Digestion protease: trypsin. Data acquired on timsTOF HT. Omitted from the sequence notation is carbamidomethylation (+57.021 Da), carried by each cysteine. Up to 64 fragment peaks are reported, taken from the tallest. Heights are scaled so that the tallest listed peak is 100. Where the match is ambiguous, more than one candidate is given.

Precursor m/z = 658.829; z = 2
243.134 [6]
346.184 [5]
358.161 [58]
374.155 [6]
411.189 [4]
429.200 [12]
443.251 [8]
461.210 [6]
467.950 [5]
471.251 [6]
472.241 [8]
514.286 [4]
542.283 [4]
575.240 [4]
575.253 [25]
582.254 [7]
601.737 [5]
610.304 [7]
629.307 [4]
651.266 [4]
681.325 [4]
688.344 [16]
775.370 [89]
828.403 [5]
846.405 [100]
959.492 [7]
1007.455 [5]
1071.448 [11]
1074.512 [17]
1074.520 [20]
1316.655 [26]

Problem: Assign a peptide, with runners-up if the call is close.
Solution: LEDIASLNDGNR - 99%

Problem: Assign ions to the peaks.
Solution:
346.18 → y3
461.21 → y4
575.25 → y5
688.34 → y6
775.37 → y7
846.41 → y8
959.49 → y9
1074.52 → y10
243.13 → b2
358.16 → b3
471.25 → b4
542.28 → b5
828.40 → y8-H2O
443.25 → a4
514.29 → a5
429.20 → internal-EDIA

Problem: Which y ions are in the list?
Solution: y3, y4, y5, y6, y7, y8, y9 and y10.